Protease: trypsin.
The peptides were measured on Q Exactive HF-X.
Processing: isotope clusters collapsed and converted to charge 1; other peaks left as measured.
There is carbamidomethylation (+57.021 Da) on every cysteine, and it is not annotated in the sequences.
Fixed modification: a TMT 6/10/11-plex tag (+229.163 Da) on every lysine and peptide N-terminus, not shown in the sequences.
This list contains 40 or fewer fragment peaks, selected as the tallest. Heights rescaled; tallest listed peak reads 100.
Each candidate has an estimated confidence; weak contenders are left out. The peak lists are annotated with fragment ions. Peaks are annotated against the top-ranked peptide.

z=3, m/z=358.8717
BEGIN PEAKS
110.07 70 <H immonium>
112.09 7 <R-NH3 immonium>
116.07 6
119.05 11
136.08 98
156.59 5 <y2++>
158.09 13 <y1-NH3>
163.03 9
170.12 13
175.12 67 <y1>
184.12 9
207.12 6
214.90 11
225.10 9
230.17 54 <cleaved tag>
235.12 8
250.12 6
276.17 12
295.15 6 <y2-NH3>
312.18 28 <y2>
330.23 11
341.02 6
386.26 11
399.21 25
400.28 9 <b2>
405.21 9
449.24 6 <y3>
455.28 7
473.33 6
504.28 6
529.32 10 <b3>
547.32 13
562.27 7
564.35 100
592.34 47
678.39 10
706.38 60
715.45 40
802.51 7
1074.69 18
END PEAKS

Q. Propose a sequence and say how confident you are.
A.
1) LGEPHHR | probable, 95%

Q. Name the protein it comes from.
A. Plexin-A1 (PLXNA1, Q9UIW2), residues 149 to 155; it is shared, with other genes numbering 1.

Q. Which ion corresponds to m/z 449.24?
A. m/z: 449.24 | Ion: y3 | Description: the last 3 residues (HHR), charge 1+